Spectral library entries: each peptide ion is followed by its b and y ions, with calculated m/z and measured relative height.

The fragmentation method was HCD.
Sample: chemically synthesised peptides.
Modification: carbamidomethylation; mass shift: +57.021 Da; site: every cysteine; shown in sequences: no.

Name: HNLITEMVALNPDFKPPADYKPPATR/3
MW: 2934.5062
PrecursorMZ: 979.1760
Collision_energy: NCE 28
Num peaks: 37
175.119 82 y1
252.109 425 b2
276.167 91 y2
365.193 240 b3
478.277 245 b4
505.260 36 b9 2+
541.309 234 y5
558.296 35 y10 2+
579.325 57 b5
606.822 999 y11 2+
670.870 103 y12 2+
708.367 80 b6
744.404 164 y13 2+
832.468 224 y7
839.408 131 b7
850.444 196 y15 2+
907.465 147 y16 2+
938.476 250 b8
999.526 188 y18 2+
1009.514 240 b9
1049.060 109 y19 2+
1052.530 83 b19 2+
1114.580 108 y20 2+
1115.584 183 y10
1122.598 216 b10
1179.102 88 y21 2+
1198.109 58 b21 2+
1212.637 935 y11
1229.625 237 y22 2+
1236.641 277 b11
1246.636 56 b22 2+
1286.167 170 y23 2+
1340.732 60 y12
1342.709 166 y24 2+
1399.731 89 y25 2+
1448.720 55 b13
1723.884 60 b15

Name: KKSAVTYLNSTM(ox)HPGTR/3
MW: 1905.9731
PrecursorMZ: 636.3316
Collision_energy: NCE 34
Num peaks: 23
129.102 999 b2 2+
175.119 355 y1
257.197 117 b2
284.154 45 y5 2+
333.188 57 y3
357.671 49 y6 2+
389.727 35 b7 2+
415.266 40 b4
430.241 750 y4
451.711 103 y8 2+
508.733 53 y9 2+
514.335 97 b5
565.275 47 y10 2+
567.300 191 y5
646.806 57 y11 2+
697.330 55 y12 2+
778.446 135 b7
815.383 179 y7
825.899 71 y15 2+
889.946 70 y16 2+
902.415 155 y8
1016.458 110 y9
1129.542 49 y10

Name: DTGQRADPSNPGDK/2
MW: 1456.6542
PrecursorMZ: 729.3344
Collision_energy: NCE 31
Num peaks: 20
147.113 113 y1
217.082 23 b2
262.140 86 y2
319.161 20 y3
416.214 706 y4
530.257 67 y5
558.263 46 b5
617.289 16 y6
621.297 40 y12 2+
629.300 117 b6
671.821 532 y13 2+
714.342 719 y7
744.327 999 b7
829.369 26 y8
841.380 24 b8
900.406 32 y9
928.412 89 b9
1042.455 541 b10
1196.529 62 b12
1311.556 145 b13

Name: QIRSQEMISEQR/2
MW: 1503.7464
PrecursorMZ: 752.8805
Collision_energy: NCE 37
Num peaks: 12
175.119 636 y1
303.178 999 y2
398.251 68 b3
519.252 292 y4
632.309 125 y10 2+
742.384 302 b6
763.377 306 y6
873.425 350 b7
986.509 254 b8
1020.478 96 y8
1107.510 404 y9
1202.583 548 b10

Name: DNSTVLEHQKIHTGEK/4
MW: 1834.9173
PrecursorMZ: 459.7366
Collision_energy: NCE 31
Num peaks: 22
147.113 567 y1
230.077 337 b2
286.145 103 y5 2+
333.177 112 y3
342.687 46 y6 2+
359.865 166 y9 3+
434.225 393 y4
440.574 429 y11 3+
470.764 92 y8 2+
473.597 342 y12 3+
507.279 210 y13 3+
536.290 90 y14 3+
539.294 564 y9 2+
571.283 389 y5
603.815 401 y10 2+
633.328 54 b11 2+
660.357 999 y11 2+
684.367 126 y6
709.891 470 y12 2+
760.415 117 y13 2+
812.462 166 y7
940.521 93 y8

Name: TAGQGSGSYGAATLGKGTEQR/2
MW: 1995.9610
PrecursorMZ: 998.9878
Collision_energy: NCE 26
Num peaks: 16
175.119 155 y1
303.178 365 y2
590.289 487 y5
718.384 159 y6
775.406 648 y7
820.405 197 y17 2+
888.490 298 y8
912.945 999 y19 2+
989.537 399 y9
1060.575 441 y10
1188.633 503 y12
1351.696 228 y13
1438.729 177 y14
1495.750 147 y15
1582.782 152 y16
1639.803 268 y17

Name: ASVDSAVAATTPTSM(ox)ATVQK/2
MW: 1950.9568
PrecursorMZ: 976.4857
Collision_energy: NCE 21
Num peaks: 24
147.113 50 y1
258.145 30 b3
275.171 145 y2
373.172 63 b4
374.240 78 y3
460.204 49 b5
475.287 64 y4
531.241 158 b6
546.325 27 y5
630.309 265 b7
701.346 241 b8
772.384 262 b9
780.392 36 y7
790.403 29 y16 2+
873.431 185 b10
974.479 51 b11
978.492 999 y9
1079.540 436 y10
1180.588 618 y11
1251.625 483 y12
1322.662 647 y13
1421.730 208 y14
1492.768 34 y15
1677.800 51 b18

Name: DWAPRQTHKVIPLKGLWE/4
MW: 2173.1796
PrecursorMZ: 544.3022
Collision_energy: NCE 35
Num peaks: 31
148.060 999 y1
302.114 446 b2
334.140 133 y2
373.151 52 b3
407.216 4 b10 3+
421.742 156 y7 2+
444.911 11 b11 3+
477.261 50 b12 3+
496.738 32 b8 2+
514.956 13 b13 3+
557.654 21 b14 3+
560.786 281 b9 2+
576.662 99 b15 3+
591.866 11 y10 2+
610.320 260 b10 2+
614.356 80 b16 3+
625.032 163 y16 3+
632.340 104 y5
666.862 182 b11 2+
676.383 46 b17 3+
687.058 9 y17 3+
715.389 36 b12 2+
745.424 33 y6
771.931 54 b13 2+
835.978 28 b14 2+
842.477 170 y7
864.489 26 b15 2+
921.031 22 b16 2+
955.561 31 y8
992.470 37 b8
1054.630 12 y9